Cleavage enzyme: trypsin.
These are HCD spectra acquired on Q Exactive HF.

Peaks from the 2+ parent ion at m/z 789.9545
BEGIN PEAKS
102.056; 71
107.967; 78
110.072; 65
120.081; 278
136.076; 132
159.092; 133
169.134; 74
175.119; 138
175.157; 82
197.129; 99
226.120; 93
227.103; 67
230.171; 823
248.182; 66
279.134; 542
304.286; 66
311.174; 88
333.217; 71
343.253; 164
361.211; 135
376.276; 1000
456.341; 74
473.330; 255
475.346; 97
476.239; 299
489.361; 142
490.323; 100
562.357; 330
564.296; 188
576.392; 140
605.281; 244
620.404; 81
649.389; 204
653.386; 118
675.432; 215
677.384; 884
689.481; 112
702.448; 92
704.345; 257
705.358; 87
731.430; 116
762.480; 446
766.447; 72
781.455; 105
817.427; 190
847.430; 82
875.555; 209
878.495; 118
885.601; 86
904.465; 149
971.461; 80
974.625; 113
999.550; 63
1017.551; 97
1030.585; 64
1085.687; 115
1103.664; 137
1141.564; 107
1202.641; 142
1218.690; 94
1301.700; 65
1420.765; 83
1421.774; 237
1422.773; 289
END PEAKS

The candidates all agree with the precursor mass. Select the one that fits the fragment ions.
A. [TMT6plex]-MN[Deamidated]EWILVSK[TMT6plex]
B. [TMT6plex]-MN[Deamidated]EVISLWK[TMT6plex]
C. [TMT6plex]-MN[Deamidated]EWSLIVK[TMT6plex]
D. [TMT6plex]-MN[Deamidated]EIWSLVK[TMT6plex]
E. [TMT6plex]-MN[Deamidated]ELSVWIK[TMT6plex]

B fits best.

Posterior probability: 0.99
Interpreted peaks:
102.056: Imm-E
159.092: Imm-W
230.171: tag ion
333.217: a1
361.211: b1
376.276: y1
476.239: b2
562.357: y2
605.281: b3
675.432: y3
704.345: b4
762.480: y4
817.427: b5
875.555: y5
904.465: b6
974.625: y6
999.550: b7-18
1017.551: b7
1103.664: y7
1218.690: y8